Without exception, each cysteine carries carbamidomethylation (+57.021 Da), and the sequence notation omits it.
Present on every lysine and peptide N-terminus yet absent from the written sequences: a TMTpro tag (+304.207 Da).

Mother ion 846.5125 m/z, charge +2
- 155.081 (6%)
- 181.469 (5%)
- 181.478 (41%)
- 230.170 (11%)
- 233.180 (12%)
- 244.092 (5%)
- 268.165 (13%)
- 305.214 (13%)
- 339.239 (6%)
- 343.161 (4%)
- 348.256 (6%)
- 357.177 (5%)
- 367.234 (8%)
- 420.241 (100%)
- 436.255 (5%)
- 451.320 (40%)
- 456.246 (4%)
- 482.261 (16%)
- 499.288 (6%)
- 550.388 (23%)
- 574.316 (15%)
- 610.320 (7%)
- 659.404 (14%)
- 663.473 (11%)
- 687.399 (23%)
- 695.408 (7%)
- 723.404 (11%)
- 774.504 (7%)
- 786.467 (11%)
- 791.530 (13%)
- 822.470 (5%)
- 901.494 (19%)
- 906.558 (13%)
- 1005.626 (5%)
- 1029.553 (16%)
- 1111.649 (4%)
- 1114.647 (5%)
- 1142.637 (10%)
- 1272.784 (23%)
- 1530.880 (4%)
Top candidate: DPGLVDQLVK, 99%
Backbone bonds with an ion: 8 of 9; Precursor neutral mass: 1691.010 Da; Residues whose order the peaks leave open: P2-G3
Fragment ions: 451.320 is y1, 550.388 is y2, 663.473 is y3, 791.530 is y4, 906.558 is y5, 1005.626 is y6, 1272.784 is y9, 420.241 is b1, 574.316 is b3, 687.399 is b4, 786.467 is b5, 901.494 is b6, 1029.553 is b7, 1142.637 is b8, 774.504 is y4-NH3, 499.288 is b2-H2O, 659.404 is a4, 1114.647 is a8, 155.081 is int(PG), 244.092 is int(DQ), 268.165 is int(PGL), 343.161 is int(VDQ), 357.177 is int(DQL), 367.234 is int(PGLV), 456.246 is int(LVDQ), 482.261 is int(PGLVD), 610.320 is int(PGLVDQ), 305.214 is cleaved tag

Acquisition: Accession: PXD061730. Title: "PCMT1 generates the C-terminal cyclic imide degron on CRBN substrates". Species in the dataset: Homo sapiens and Mus musculus. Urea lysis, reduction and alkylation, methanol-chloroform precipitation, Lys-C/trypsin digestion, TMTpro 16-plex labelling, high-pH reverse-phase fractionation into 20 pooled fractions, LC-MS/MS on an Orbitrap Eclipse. The peptides come from proteins digested with trypsin. The fragmentation method was HCD, and the measurements were made on Orbitrap Eclipse.